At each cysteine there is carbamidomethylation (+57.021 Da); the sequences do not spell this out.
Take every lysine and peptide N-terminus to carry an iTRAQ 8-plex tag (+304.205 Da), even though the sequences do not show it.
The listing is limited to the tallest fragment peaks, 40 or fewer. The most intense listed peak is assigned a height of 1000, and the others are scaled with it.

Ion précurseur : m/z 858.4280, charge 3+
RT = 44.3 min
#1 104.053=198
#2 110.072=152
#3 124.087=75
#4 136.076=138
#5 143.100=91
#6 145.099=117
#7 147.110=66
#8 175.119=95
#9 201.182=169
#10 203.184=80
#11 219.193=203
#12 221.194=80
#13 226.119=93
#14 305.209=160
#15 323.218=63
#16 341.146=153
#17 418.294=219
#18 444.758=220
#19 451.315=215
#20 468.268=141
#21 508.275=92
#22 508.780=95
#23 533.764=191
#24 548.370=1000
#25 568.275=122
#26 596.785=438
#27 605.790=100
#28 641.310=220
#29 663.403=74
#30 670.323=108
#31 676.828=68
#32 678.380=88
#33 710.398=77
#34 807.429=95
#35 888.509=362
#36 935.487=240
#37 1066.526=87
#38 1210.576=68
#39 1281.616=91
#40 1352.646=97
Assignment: IMEEQMSGAAMAMPQDPK (prob. 0.99)
Chemical formula: C94[13C]14H181N27[15N]2O34S4; Calculated mass: 2572.2619 Da; Protein: ER membrane protein complex subunit 3 (C7M84_010640, A0A3R7PM65); Position in protein: 195-212; Measured neutral mass: 2572.262 Da
Annotation: y2 (548.370); y5 (888.509); b5 (935.487); y5^2 (444.758); b1 (418.294); y1 (451.315); immonium M (104.053); internal PQD (341.146); b10 (1352.646); b4 (807.429); internal PQ (226.119); b9 (1281.616); b3 (678.380); b6 (1066.526); y3 (663.403); b8 (1210.576)

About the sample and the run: The sample is from Penaeus vannamei. Recorded for this sample: material: hepatopancreas; treatment: white spot syndrome virus infection; time: 12 h post infection. Digestion protease: trypsin. Mass spectrometer: Q Exactive HF.